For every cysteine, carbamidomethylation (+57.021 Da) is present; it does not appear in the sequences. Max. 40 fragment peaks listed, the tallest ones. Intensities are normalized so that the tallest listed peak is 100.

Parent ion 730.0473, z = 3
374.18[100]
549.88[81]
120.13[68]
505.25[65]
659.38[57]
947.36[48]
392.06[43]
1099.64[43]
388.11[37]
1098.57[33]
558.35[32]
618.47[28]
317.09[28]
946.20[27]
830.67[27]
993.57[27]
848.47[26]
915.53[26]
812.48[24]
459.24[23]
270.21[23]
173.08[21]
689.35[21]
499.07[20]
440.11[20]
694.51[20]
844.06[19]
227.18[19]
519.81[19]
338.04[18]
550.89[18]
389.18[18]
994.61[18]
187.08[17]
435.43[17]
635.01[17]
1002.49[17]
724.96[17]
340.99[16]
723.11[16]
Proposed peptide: (+43.01)-GFSGLIASGSVAPGDAVTVAPSGK
Conf.: weak, 40%
Measured neutral mass: 2187.120 Da
Labelled peaks: {"388.11": "y4", "459.24": "y5", "558.35": "y6", "659.38": "y7", "1098.57": "y12", "549.88": "y12^2", "635.01": "y14^2", "392.06": "b4", "505.25": "b5", "689.35": "b7", "187.08": "y2-NH3", "812.48": "y9-NH3", "317.09": "b3-H2O", "374.18": "b4-H2O", "120.13": "immonium F"}

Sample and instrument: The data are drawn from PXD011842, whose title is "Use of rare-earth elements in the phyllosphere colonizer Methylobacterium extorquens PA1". Biological source: Methylorubrum extorquens PA1. Protease for the digest: trypsin. Acquired on Orbitrap Fusion with HCD. Fragment masses are of low resolution, good to about 0.5 m/z.